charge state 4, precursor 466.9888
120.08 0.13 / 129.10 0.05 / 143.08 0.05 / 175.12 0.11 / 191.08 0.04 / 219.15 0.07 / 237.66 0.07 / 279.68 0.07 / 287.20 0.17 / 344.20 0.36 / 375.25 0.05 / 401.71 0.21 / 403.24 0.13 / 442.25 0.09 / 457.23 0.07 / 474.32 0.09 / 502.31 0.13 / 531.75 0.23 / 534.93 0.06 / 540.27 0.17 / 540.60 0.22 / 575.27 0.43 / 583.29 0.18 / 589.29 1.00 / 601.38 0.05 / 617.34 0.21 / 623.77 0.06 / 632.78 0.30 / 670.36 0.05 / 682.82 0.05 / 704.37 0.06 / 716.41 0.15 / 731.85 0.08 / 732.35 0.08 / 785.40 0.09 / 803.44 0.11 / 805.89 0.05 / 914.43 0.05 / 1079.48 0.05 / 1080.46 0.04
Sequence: VFRVVDSMEDEVQRR
Reliability: 99%
Mods: none; Chemical formula: C78H129N25O26S; Mass error: -0.0 ppm; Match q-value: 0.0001; Source protein: Phenylalanine--tRNA ligase alpha subunit (FARSA, Q9Y285); Taxon: Homo sapiens
Fragment assignments: 589.29 = y14+++, 575.27 = y9++, 344.20 = y5++, 632.78 = y10++, 531.75 = y8++, 540.60 = y13+++ 13C, 401.71 = y6++, 540.27 = y13+++, 716.41 = b6+, 502.31 = b4+, 120.08 = Imm-F, 403.24 = b3+, 175.12 = y1+, 803.44 = b7+, 474.32 = a4+, 442.25 = y3-NH3+, 732.35 = y12++ 13C, 731.85 = y12++, 279.68 = y4++, 219.15 = a2+, 457.23 = y7-H2O++, 623.77 = y10-H2O++, 670.36 = y5-NH3+, 375.25 = a3+, 601.38 = b5+, 914.43 = y7-NH3+

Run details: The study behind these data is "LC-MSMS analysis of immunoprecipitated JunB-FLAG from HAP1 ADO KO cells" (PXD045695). Species: Homo sapiens. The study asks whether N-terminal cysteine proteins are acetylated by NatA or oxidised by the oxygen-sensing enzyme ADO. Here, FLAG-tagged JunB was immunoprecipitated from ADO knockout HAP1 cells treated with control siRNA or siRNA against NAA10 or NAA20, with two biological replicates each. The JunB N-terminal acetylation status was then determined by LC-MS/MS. Recorded for this sample: strain: HAP1; material: cells; genotype: ADO knockout, transfected with JUNB-FLAG plasmid; health: chronic myelogenous leukemia derived cell line; treatment: non-targeting control siRNA; dose: 25 nM siRNA; medium: IMDM; extract: JUNB-FLAG immunoprecipitation (Flag-Trap), Arg-C digest. These are HCD spectra acquired on Orbitrap Eclipse.